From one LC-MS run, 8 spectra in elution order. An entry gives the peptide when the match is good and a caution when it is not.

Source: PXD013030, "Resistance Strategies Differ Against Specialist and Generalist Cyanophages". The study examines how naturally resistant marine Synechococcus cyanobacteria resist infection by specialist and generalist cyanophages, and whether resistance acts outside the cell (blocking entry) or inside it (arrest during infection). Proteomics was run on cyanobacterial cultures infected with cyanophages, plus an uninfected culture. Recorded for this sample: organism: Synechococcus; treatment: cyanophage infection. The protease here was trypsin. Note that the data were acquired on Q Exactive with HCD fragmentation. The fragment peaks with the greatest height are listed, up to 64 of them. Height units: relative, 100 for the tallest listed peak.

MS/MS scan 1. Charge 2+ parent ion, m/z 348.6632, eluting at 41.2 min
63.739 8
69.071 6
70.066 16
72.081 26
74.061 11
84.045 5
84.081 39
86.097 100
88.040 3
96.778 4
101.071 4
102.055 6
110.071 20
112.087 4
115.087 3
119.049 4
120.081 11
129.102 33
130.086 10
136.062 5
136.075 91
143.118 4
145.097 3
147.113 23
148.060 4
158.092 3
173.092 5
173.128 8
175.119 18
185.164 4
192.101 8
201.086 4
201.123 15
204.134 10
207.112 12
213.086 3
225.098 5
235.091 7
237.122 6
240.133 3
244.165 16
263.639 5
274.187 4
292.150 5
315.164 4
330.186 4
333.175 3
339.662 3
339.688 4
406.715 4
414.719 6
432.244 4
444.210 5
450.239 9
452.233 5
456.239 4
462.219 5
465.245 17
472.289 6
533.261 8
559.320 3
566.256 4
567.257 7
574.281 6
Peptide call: no peptide assigned

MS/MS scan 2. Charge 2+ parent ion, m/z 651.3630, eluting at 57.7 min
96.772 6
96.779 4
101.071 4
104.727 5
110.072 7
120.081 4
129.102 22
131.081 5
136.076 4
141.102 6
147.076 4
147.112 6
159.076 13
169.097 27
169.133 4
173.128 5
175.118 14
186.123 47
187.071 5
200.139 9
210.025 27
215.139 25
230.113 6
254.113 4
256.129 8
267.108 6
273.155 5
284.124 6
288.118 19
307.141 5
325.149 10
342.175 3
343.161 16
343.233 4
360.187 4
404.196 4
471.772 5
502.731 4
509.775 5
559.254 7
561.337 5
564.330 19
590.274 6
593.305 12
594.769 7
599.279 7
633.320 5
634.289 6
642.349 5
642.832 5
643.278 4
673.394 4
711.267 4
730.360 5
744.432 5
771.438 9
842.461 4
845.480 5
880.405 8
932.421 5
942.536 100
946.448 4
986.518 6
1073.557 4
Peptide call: unidentified

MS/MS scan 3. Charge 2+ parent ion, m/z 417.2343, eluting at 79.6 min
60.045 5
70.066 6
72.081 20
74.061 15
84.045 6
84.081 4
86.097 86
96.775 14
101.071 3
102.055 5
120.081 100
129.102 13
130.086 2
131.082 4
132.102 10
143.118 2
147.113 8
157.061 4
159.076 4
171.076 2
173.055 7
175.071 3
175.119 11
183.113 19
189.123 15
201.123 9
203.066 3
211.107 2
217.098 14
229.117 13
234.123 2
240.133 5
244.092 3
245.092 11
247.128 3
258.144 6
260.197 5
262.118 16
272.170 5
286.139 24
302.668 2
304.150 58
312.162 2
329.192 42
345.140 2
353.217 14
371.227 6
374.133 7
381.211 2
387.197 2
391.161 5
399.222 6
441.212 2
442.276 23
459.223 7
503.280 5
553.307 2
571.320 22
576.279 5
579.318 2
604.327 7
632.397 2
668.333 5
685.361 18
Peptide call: no confident match

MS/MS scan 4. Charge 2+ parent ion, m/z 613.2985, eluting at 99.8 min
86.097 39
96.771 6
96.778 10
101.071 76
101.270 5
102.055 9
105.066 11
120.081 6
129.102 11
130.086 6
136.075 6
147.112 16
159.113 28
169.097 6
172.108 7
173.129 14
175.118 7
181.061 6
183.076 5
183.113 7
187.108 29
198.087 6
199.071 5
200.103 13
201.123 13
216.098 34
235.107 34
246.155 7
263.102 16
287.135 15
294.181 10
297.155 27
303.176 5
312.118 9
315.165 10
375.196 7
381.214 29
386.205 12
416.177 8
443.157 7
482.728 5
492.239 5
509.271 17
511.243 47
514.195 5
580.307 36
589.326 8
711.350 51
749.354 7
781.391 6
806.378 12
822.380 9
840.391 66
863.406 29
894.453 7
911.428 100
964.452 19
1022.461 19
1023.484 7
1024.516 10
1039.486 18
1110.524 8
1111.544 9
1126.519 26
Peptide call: unassigned

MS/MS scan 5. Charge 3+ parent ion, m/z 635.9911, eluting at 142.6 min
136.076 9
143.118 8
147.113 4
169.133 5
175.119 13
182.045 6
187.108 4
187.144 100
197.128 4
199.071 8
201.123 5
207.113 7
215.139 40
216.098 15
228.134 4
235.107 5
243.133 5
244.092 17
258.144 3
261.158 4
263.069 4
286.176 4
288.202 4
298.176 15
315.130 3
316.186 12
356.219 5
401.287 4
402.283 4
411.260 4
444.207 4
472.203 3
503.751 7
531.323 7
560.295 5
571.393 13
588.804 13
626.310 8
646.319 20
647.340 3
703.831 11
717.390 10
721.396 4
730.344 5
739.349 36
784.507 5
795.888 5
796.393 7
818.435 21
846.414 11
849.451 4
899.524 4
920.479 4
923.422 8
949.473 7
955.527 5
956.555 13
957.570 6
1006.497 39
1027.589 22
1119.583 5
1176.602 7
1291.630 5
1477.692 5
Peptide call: no peptide assigned

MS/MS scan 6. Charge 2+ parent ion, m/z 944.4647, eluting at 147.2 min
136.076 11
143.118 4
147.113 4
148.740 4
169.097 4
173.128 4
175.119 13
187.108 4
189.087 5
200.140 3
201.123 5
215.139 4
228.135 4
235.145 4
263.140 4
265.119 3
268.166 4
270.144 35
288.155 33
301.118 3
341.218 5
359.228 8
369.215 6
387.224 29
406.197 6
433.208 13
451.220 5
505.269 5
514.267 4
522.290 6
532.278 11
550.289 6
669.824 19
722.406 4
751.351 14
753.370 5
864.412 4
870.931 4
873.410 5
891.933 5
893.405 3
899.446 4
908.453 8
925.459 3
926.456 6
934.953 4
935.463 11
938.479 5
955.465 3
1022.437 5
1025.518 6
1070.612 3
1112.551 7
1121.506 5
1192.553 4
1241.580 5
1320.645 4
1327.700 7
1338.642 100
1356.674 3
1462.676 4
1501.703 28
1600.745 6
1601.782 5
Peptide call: not identified

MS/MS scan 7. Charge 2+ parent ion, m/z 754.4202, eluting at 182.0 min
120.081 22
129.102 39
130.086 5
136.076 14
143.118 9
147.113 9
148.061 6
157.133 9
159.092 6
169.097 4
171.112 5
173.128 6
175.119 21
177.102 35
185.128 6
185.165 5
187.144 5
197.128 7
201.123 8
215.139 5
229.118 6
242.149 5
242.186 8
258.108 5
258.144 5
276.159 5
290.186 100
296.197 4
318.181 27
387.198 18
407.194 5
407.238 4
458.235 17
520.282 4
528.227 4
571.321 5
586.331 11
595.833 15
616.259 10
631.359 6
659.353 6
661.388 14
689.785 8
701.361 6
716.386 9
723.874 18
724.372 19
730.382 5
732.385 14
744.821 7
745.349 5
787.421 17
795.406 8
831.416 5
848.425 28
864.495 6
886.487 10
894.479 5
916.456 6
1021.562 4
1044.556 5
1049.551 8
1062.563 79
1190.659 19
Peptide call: no peptide assigned

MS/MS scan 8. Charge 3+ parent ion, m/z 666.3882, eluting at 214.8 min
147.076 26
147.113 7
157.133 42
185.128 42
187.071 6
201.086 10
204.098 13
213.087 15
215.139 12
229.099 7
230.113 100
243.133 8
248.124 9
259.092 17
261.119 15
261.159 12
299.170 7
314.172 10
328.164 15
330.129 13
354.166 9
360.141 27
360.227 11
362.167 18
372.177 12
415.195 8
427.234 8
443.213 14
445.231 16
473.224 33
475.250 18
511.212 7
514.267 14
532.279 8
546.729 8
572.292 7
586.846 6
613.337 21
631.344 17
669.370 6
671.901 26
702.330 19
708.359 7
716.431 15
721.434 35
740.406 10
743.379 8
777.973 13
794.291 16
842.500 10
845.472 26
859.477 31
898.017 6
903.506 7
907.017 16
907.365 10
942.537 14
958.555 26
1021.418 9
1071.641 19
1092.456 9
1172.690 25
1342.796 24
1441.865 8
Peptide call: unassigned